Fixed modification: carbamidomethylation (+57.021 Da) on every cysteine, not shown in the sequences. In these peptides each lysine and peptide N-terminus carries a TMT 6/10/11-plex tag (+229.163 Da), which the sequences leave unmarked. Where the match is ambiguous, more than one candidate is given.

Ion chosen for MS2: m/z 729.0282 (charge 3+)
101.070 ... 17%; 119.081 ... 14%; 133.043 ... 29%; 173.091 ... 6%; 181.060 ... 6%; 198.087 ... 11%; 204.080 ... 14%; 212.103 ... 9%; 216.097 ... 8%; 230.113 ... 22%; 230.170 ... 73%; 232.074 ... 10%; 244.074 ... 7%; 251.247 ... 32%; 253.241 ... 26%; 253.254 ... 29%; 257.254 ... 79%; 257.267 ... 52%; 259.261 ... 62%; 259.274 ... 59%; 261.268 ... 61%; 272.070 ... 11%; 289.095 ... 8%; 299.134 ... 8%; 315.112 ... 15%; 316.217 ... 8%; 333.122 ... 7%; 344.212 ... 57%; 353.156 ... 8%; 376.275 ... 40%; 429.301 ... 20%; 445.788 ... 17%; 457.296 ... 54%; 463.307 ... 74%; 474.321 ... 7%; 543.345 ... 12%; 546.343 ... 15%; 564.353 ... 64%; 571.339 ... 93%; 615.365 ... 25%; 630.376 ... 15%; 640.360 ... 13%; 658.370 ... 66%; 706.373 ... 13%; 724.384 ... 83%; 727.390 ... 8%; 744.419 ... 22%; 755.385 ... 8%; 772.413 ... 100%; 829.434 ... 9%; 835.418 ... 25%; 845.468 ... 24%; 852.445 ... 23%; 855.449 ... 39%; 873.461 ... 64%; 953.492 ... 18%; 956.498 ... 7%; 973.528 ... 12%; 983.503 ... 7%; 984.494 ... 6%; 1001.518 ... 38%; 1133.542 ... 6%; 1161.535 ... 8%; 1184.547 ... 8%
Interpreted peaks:
mz,ion
376.275,y1
463.307,y2
564.353,y3
724.384,y4
852.445,y5
953.492,y6
1184.547,y8
344.212,b1
457.296,b2
571.339,b3
658.370,b4
772.413,b5
873.461,b6
1001.518,b7
546.343,y3-H2O
706.373,y4-H2O
835.418,y5-NH3
640.360,b4-H2O
755.385,b5-NH3
855.449,b6-H2O
983.503,b7-H2O
984.494,b7-NH3
316.217,a1
429.301,a2
543.345,a3
630.376,a4
744.419,a5
845.468,a6
973.528,a7
173.091,internal AT
198.087,internal NT-H2O
204.080,internal CA-CO
212.103,internal TQ-H2O
216.097,internal NT
230.113,internal TQ
232.074,internal CA
289.095,internal QC
315.112,internal CAT-H2O
333.122,internal CAT
101.070,immonium Q
133.043,immonium C(cam)
230.170,tag ion
Peptide: NLNSNTQCATQCTSK (confident)
Theoretical neutral mass: 2184.0669 Da; Error: -1.9 ppm; Backbone bonds with an ion: 13 of 14; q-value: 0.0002; Source protein: Uncharacterized protein (MGAL_10B051471, A0A8B6DJJ5); Location: 22-36; Taxon: Mytilus galloprovincialis; Measured neutral mass: 2184.063 Da; Stretches of unproven order: C8-A9

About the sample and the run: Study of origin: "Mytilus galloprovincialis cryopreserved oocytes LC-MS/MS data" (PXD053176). The origin of the sample is Mytilus galloprovincialis. Sample conditions: material: oocytes; multiplexed conditions: seawater control, DMSO 1.5 M, ethylene glycol 1.5 M, each cryoprotectant with flash freezing or monitored slow freezing; fraction: 5. Enzymatic digestion was performed using trypsin. Acquisition instrument: LTQ Orbitrap Elite.